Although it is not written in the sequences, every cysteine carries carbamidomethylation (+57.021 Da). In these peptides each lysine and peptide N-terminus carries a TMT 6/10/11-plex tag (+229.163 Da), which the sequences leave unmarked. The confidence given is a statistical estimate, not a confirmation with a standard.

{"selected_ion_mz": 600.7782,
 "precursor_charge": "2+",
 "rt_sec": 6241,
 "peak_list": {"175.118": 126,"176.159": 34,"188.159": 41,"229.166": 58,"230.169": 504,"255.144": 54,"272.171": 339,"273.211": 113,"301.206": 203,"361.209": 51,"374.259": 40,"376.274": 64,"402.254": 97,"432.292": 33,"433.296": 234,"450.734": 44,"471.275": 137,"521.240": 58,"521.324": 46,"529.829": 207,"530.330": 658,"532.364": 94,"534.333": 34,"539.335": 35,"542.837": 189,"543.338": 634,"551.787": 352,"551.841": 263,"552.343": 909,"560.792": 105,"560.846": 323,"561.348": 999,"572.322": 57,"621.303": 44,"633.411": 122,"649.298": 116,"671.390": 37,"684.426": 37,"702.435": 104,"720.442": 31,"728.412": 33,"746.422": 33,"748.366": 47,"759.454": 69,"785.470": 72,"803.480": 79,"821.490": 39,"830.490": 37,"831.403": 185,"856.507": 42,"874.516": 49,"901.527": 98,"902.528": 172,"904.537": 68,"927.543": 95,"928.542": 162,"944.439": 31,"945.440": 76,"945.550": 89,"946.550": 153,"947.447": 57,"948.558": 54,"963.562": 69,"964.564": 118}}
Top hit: MCQVT[Phospho]PR 0.90
Mods: phosphorylation on T5 | Chemical formula: C43[13C]4H83N13[15N]O16PS2 | Precursor error: +1.9 ppm | Intensity explained: 20% | Cleavages seen: 6 of 6 | Source protein: Uncharacterized protein (CHLRE_07g354850v5, A0A2K3DLM1) | Position in protein: 966-972 | Order taken from the database: none
Ion assignments:
y1 175.118
y2 272.171
b1 361.209
b2 521.240
b3 649.298
b4 748.366
y2-NH3 255.144
b5-H3PO4 831.403
a3 621.303
parent-H3PO4^2+ 551.787
cleaved tag 230.169

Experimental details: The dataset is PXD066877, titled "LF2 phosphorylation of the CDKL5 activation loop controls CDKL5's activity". The sample was taken from Chlamydomonas reinhardtii. The sample: method: TMT 6-plex, Q Exactive Plus. Protease for the digest: trypsin. Fragmentation was done with HCD.